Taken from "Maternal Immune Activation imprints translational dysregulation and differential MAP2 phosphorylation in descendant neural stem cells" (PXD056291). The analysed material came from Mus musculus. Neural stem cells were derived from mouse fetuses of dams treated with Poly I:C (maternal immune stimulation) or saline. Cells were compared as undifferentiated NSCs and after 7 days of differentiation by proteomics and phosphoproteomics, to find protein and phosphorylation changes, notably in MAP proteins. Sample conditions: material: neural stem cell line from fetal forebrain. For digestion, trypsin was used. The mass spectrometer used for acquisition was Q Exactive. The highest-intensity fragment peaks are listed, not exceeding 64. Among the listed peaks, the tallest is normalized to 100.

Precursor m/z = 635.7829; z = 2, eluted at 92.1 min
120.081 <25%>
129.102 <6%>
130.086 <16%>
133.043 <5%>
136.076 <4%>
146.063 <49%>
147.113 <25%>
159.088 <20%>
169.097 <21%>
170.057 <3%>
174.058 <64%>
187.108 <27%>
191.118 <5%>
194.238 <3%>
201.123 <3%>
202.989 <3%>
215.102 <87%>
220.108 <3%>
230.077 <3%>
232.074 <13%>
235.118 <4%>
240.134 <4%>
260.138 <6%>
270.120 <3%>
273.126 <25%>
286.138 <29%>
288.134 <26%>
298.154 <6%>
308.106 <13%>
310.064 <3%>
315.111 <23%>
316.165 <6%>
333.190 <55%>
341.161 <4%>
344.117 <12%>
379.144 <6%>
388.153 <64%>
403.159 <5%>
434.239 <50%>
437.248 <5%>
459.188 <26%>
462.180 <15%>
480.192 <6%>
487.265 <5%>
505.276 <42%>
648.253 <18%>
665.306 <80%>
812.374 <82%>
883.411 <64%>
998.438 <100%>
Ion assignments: y8 998.438 | VD internal 215.102 | y6 812.374 | y5 665.306 | b3 388.153 | y7 883.411 | b1 174.058 | y2 333.190 | y3 434.239 | a1 146.063 | y4 505.276 | VDA internal 286.138 | VD-CO internal 187.108 | b4 459.188 | TW internal 288.134 | immonium F 120.081 | y1 147.113 | b2 273.126 | y1-NH3 130.086 | C[Carbamidomethyl]A internal 232.074 | FC[Carbamidomethyl] internal 308.106 | y1-H2O 129.102 | TW-CO internal 260.138 | y2-NH3 316.165 | FC[Carbamidomethyl]AT internal 480.192 | AFC[Carbamidomethyl] internal 379.144 | y4-H2O 487.265 | immonium C(cam) 133.043
Candidate: [Acetyl]-MVDAFC[Carbamidomethyl]ATWK, probability 99%
Mods: acetylation on the N-terminus and carbamidomethylation on C6
Monoisotopic mass: 1269.5522 Da
Explained intensity: 85%
Bond coverage: 9 of 9
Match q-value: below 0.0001
Protein: Fatty acid-binding protein, brain (Fabp7, P51880)
Residues: 1-10
Precursor neutral mass: 1269.551 Da
Order taken from the database: none